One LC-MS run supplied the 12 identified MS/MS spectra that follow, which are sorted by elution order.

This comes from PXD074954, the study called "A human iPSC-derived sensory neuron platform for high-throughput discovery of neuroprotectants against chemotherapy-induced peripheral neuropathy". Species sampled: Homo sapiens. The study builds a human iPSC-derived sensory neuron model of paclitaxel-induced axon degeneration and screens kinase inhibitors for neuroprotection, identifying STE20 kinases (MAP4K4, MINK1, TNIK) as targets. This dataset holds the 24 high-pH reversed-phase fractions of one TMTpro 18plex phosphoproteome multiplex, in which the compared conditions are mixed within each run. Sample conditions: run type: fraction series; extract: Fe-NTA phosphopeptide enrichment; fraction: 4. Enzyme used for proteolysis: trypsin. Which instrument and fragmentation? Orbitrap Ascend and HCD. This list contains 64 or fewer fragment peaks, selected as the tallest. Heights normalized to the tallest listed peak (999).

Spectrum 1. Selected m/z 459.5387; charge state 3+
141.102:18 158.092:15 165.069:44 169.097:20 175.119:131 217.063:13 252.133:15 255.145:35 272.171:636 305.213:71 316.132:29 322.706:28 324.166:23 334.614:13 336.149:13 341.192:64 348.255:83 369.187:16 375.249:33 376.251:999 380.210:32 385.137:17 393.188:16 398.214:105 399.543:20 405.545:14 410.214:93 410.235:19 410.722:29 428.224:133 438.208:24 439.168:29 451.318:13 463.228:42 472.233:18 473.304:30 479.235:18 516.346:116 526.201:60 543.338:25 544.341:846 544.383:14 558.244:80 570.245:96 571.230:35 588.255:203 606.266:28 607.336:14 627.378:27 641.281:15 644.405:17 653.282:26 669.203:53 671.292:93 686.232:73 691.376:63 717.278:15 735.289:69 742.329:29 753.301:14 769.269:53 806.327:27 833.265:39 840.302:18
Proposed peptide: [+304.2071]-APAM[+15.9949]C[+57.0215]SS[+79.9663]PR
P(correct): 0.99
Calculated monoisotopic mass: 1375.5950 Da | Precursor error: -0.5 ppm | Species: Homo sapiens | Neutral mass: 1375.594 Da | Order not shown by the fragments: none
Peaks accounted for:
int(PA-CO)	141.102
y1-NH3	158.092
int(PA)	169.097
y1	175.119
y2-NH3	255.145
y2	272.171
whole tag	305.213
int(PAM[+15.9949])	316.132
y5-H2O++	334.614
y3-H3PO4	341.192
a1	348.255
b1	376.251
y4-H3PO4	428.224
parent-CH4SO+++	438.208
y3	439.168
b2	473.304
a3	516.346
y4	526.201
b3	544.341
y5-H3PO4	588.255
b4-CH4SO	627.378
y5-NH3	669.203
y5	686.232
b4	691.376
y6-H3PO4	735.289
y6-CH4SO	769.269
y7-H3PO4	806.327
y6	833.265
y7-CH4SO	840.302

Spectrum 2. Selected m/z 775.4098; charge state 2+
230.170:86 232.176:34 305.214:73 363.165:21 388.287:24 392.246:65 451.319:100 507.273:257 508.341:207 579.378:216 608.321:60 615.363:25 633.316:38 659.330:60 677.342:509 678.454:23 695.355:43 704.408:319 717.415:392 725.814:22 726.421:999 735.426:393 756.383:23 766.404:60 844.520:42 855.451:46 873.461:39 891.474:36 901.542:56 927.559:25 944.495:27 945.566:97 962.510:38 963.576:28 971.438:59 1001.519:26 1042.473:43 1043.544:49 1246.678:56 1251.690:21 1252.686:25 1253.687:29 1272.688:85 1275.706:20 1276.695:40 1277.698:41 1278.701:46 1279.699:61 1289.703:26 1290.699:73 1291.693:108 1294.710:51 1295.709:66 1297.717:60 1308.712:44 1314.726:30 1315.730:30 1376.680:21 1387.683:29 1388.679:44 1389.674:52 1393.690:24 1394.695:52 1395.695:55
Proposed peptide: [+304.2071]-SDTS[+79.9663]PVAGK[+304.2071]
P(correct): 0.99
Calculated monoisotopic mass: 1548.8046 Da | Precursor error: +0.3 ppm | Species: Homo sapiens | Neutral mass: 1548.805 Da | Order not shown by the fragments: S4-V6
Peaks accounted for:
whole tag	305.214
b1	392.246
y1	451.319
b2	507.273
y2	508.341
y3	579.378
b3	608.321
b4-H3PO4	677.342
parent-H3PO4++	726.421
parent-H2O++	766.404
y6-H3PO4	844.520
b6-H3PO4	873.461
b7-H3PO4	944.495
y7-H3PO4	945.566
b6	971.438
b8-H3PO4	1001.519
b7	1042.473
y7	1043.544

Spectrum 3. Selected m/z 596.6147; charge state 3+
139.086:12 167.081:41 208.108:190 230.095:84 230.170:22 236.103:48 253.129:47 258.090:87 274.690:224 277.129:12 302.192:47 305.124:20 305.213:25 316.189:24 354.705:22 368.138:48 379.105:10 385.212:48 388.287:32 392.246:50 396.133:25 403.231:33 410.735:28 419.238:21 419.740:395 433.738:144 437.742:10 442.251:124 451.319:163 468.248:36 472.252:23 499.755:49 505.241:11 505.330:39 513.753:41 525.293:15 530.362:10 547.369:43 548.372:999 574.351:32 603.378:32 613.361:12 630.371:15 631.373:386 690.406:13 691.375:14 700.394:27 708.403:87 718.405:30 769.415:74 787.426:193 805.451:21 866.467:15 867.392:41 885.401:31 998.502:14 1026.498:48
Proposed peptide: [+304.2071]-SLS[+79.9663]GSS[+79.9663]PC[+57.0215]PK[+304.2071]
P(correct): 0.95
Calculated monoisotopic mass: 1786.8223 Da | Precursor error: -0.0 ppm | Species: Homo sapiens | Neutral mass: 1786.822 Da | Order not shown by the fragments: S3-S6
Peaks accounted for:
int(PC[+57.0215]-CO)	230.095
int(PC[+57.0215])	258.090
y2++	274.690
whole tag	305.213
y3++	354.705
b1	392.246
y4++	403.231
y5-H3PO4++	437.742
y1	451.319
b2	505.330
y2-H2O	530.362
y2	548.372
b3-H3PO4	574.351
b4-H3PO4	631.373
y3-NH3	691.375
y3	708.403
b5-H3PO4	718.405
y4	805.451
b6-H3PO4	885.401

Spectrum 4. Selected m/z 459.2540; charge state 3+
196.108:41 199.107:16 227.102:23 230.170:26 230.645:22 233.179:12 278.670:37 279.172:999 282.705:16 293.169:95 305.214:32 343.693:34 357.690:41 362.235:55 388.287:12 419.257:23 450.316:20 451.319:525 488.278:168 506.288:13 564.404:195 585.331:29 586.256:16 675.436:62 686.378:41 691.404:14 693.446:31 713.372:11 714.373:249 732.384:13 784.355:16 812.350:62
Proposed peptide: [+304.2071]-GGS[+79.9663]PEIK[+304.2071]
P(correct): 0.99
Calculated monoisotopic mass: 1374.7405 Da | Precursor error: -0.3 ppm | Neutral mass: 1374.740 Da | Order not shown by the fragments: none
Peaks accounted for:
int(PE-CO)	199.107
int(PE)	227.102
y2++	282.705
whole tag	305.214
b1	362.235
b2	419.257
y1	451.319
b3-H3PO4	488.278
y2	564.404
b4-H3PO4	585.331
b3	586.256
y3-H2O	675.436
y3	693.446
b5-H3PO4	714.373
a5	784.355
b5	812.350

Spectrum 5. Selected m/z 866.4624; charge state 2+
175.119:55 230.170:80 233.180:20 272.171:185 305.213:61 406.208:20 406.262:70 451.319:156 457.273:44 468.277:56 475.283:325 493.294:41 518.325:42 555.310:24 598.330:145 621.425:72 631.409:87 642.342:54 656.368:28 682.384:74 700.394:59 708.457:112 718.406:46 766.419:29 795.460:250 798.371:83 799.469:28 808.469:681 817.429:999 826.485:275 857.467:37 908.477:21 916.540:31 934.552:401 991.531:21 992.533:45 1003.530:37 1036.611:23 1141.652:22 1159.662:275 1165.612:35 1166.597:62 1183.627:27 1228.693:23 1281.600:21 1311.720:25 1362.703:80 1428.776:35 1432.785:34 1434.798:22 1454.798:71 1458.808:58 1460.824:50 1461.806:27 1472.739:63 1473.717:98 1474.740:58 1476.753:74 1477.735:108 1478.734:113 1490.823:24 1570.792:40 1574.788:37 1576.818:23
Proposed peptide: [+304.2071]-TS[+79.9663]PQPESGIK[+304.2071]
P(correct): 0.99
Calculated monoisotopic mass: 1730.9101 Da | Precursor error: +0.1 ppm | Species: Homo sapiens | Neutral mass: 1730.910 Da | Order not shown by the fragments: P3-Q4, P5-E6, G8-I9
Peaks accounted for:
whole tag	305.213
b1	406.262
y1	451.319
b2-H3PO4	475.283
y3	621.425
b4-H3PO4	700.394
y4	708.457
b4	798.371
y6-H2O	916.540
y6	934.552
y8-H2O	1141.652
y8	1159.662
b9-H3PO4	1183.627
y9-H3PO4	1228.693
b9	1281.600

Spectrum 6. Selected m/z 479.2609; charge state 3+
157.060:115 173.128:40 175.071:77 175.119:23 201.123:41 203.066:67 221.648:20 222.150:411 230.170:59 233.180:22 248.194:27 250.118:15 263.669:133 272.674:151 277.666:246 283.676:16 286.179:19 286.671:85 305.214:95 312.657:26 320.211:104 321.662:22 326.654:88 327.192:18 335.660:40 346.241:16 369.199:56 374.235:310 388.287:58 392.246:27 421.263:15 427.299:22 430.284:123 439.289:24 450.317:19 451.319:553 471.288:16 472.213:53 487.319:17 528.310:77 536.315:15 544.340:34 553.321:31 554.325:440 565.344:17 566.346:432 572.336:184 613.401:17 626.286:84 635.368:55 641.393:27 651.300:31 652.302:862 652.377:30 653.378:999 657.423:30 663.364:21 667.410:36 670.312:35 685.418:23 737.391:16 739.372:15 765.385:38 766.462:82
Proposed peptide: [+304.2071]-S[+79.9663]PTISDK[+304.2071]
P(correct): 0.99
Calculated monoisotopic mass: 1434.7617 Da | Precursor error: -0.5 ppm | Species: Homo sapiens | Neutral mass: 1434.761 Da | Order not shown by the fragments: P2-T3
Peaks accounted for:
int(IS-CO)	173.128
int(SD-CO)	175.071
int(IS)	201.123
int(SD)	203.066
y2++	283.676
whole tag	305.214
y3++	327.192
y1	451.319
b2-H3PO4	471.288
b1	472.213
y2	566.346
b3-H3PO4	572.336
y3-H2O	635.368
b3-H2O	652.302
y3	653.378
b3	670.312
b4-H3PO4	685.418
b4-H2O	765.385
y4	766.462

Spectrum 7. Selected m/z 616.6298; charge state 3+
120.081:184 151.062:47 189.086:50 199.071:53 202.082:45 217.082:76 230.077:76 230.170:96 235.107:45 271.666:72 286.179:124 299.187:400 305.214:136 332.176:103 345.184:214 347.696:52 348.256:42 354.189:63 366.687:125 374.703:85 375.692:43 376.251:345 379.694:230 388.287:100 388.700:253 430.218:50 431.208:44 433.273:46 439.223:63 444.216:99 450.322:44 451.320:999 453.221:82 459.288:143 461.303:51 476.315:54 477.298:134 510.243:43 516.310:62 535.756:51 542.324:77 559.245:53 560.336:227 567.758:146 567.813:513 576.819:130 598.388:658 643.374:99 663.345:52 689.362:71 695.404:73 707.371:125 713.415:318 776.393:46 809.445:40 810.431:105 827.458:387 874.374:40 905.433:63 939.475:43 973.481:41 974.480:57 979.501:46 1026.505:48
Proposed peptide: [+304.2071]-ATT[+79.9663]M[+15.9949]SENDFK[+304.2071]
P(correct): 0.90
Runners-up: [+304.2071]-AT[+79.9663]TM[+15.9949]SENDFK[+304.2071] 0.05
Calculated monoisotopic mass: 1846.8669 Da | Precursor error: +0.3 ppm | Species: Homo sapiens | Neutral mass: 1846.868 Da | Order not shown by the fragments: T3-E6
Peaks accounted for under the best match:
imm F	120.081
int(SE-CO)	189.086
int(SE-H2O)	199.071
int(ND-CO)	202.082
int(SE)	217.082
int(ND)	230.077
whole tag	305.214
a1	348.256
b1	376.251
y1	451.320
b2-H2O	459.288
b2	477.298
b3-H3PO4	560.336
y2	598.388
y3-H2O	695.404
b4-H3PO4	707.371
y3	713.415
y4-H2O	809.445
y4-NH3	810.431
y4	827.458
b5-H2O	874.374
y5-NH3	939.475
y6-NH3	1026.505

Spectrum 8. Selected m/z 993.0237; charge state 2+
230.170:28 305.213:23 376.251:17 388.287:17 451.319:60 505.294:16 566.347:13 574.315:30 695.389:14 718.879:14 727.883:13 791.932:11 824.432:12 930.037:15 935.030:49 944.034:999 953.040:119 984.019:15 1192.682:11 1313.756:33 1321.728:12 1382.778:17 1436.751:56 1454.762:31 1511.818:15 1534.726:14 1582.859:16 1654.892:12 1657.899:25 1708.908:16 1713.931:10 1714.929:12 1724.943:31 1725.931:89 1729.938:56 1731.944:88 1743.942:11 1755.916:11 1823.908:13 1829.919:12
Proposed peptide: [+304.2071]-AES[+79.9663]GK[+304.2071]EEDK[+304.2071]
P(correct): 0.99
Calculated monoisotopic mass: 1984.0336 Da | Precursor error: -0.4 ppm | Species: Homo sapiens | Neutral mass: 1984.033 Da | Order not shown by the fragments: G4-K5
Peaks accounted for:
whole tag	305.213
b1	376.251
y1	451.319
b2	505.294
y2	566.347
b3-H3PO4	574.315
y3	695.389
b8-H3PO4++	718.879
y4	824.432
parent-H3PO4++	944.034
parent-H2O++	984.019
b6-H3PO4	1192.682
y6	1313.756
b7-H3PO4	1321.728
y7-H3PO4	1382.778
b8-H3PO4	1436.751
y8-H3PO4	1511.818
b8	1534.726

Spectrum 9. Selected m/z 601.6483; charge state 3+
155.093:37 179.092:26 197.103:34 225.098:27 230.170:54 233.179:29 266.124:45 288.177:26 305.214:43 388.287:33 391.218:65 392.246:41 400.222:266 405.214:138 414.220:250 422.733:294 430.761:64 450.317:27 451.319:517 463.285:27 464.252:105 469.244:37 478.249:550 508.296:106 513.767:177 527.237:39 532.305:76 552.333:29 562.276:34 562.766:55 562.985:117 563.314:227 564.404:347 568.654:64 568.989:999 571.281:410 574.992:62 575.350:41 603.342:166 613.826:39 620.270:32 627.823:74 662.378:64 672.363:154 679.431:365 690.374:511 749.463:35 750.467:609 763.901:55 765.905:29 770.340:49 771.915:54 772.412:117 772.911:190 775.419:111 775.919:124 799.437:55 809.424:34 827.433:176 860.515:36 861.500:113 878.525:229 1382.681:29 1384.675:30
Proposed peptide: [+304.2071]-SAS[+79.9663]ASHQADIK[+304.2071]
P(correct): 0.98
Calculated monoisotopic mass: 1801.9221 Da | Precursor error: +0.6 ppm | Species: Homo sapiens | Neutral mass: 1801.923 Da | Order not shown by the fragments: S3-S5
Peaks accounted for:
int(SH-CO)	197.103
int(SH)	225.098
int(HQ)	266.124
whole tag	305.214
b1	392.246
b6-H3PO4++	414.220
y5-H2O++	430.761
y1	451.319
b2	463.285
b7-H3PO4++	478.249
y6++	508.296
b8-H3PO4++	513.767
b7++	527.237
b3-H3PO4	532.305
y2	564.404
parent-H3PO4+++	568.989
b9-H3PO4++	571.281
b4-H3PO4	603.342
b9++	620.270
b10-H3PO4++	627.823
y3	679.431
b5-H3PO4	690.374
y4	750.467
b5-H2O	770.340
b6-H3PO4	827.433
y5-H2O	860.515
y5-NH3	861.500
y5	878.525

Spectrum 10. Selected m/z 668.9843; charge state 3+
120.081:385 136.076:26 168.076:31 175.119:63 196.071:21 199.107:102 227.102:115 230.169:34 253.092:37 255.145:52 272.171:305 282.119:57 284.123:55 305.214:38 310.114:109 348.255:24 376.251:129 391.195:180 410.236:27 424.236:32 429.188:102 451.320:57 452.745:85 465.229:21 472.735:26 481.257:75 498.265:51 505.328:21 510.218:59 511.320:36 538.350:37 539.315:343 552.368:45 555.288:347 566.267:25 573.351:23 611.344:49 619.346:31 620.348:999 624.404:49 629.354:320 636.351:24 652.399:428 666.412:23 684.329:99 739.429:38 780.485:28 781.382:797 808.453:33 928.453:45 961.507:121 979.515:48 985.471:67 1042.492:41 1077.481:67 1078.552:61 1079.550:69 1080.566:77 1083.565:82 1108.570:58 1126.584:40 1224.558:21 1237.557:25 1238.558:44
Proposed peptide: [+304.2071]-AYLSS[+79.9663]GGGFPEGPEPR
P(correct): 0.95
Calculated monoisotopic mass: 2003.9315 Da | Precursor error: -0.2 ppm | Species: Homo sapiens | Neutral mass: 2003.931 Da | Order not shown by the fragments: S5-G6, P13-E14
Peaks accounted for:
imm F	120.081
imm Y	136.076
y1	175.119
int(PE-CO)	199.107
int(PE)	227.102
y2-NH3	255.145
y2	272.171
int(PEG)	284.123
whole tag	305.214
a1	348.255
b1	376.251
y7++	391.195
y4	498.265
int(PEGPE)	510.218
a2	511.320
b2	539.315
y5	555.288
a3	624.404
b3	652.399
y6	684.329
b4	739.429
y7	781.382
b5-H3PO4	808.453
y8	928.453
b8-H3PO4	979.515
y9	985.471
y10	1042.492
b8	1077.481
b9-H3PO4	1126.584
b9	1224.558

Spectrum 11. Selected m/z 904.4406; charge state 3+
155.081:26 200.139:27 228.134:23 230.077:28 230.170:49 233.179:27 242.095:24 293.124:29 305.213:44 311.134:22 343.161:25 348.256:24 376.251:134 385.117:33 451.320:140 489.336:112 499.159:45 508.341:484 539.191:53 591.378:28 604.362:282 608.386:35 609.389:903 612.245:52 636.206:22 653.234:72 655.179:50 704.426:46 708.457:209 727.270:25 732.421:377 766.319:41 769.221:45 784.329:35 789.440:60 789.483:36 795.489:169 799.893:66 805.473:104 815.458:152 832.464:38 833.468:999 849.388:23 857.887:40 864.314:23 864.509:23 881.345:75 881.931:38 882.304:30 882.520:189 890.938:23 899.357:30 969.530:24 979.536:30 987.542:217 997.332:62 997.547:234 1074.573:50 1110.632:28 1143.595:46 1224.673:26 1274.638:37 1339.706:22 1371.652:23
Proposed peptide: [+304.2071]-ALDQTPGSS[+79.9663]MDNLDSSVTGK[+304.2071]
P(correct): 0.95
Calculated monoisotopic mass: 2710.3018 Da | Precursor error: -0.7 ppm | Species: Homo sapiens | Neutral mass: 2710.300 Da | Order not shown by the fragments: P6-G7, S9-M10
Peaks accounted for:
int(PG)	155.081
int(NL-CO)	200.139
int(NL)	228.134
int(DN)	230.077
whole tag	305.213
int(DNL)	343.161
a1	348.256
b1	376.251
y1	451.320
b2	489.336
y2	508.341
y3-H2O	591.378
b3	604.362
y3	609.389
int(PGSS[+79.9663]MD)	655.179
a4	704.426
y4	708.457
b4	732.421
y5	795.489
a5	805.473
b5-H2O	815.458
b5	833.468
y6-H2O	864.509
y6	882.520
y15-H3PO4++	890.938
b7-H2O	969.530
y7-H2O	979.536
b7	987.542
y7	997.547
b8	1074.573
y8	1110.632
b9-H3PO4	1143.595
y9	1224.673
b10-H3PO4	1274.638
y10	1339.706

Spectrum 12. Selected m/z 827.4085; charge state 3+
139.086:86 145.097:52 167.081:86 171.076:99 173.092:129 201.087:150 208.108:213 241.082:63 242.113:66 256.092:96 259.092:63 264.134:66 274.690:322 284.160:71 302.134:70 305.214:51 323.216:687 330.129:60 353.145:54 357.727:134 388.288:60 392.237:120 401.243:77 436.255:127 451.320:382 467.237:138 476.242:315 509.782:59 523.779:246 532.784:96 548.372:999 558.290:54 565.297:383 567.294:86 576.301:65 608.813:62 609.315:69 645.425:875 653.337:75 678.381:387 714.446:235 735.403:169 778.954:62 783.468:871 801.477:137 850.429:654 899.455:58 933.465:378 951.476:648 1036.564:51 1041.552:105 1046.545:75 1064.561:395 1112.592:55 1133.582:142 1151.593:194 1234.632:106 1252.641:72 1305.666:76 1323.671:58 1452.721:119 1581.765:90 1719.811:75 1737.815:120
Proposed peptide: [+304.2071]-MEIGDTLSTAEESS[+79.9663]PPK[+304.2071]
P(correct): 0.98
Calculated monoisotopic mass: 2479.2050 Da | Precursor error: -0.5 ppm | Species: Homo sapiens | Neutral mass: 2479.204 Da | Order not shown by the fragments: S13-S14
Peaks accounted for:
int(TA-CO)	145.097
int(TA)	173.092
int(AE)	201.087
int(EE-H2O)	241.082
int(EE)	259.092
y2++	274.690
int(TAE)	302.134
whole tag	305.214
y3++	323.216
int(AEE)	330.129
y4-H3PO4++	357.727
y5-H3PO4++	401.243
b1	436.255
y1	451.320
y2	548.372
b2	565.297
y3	645.425
b3	678.381
y4-H3PO4	714.446
b4	735.403
y5-H3PO4	801.477
b5	850.429
y5	899.455
b6-H2O	933.465
b6	951.476
a7	1036.564
b7-H2O	1046.545
b7	1064.561
b8-H2O	1133.582
b8	1151.593
b9-H2O	1234.632
b9	1252.641
b10-H2O	1305.666
b10	1323.671
b11	1452.721
b12	1581.765
b14-H3PO4	1737.815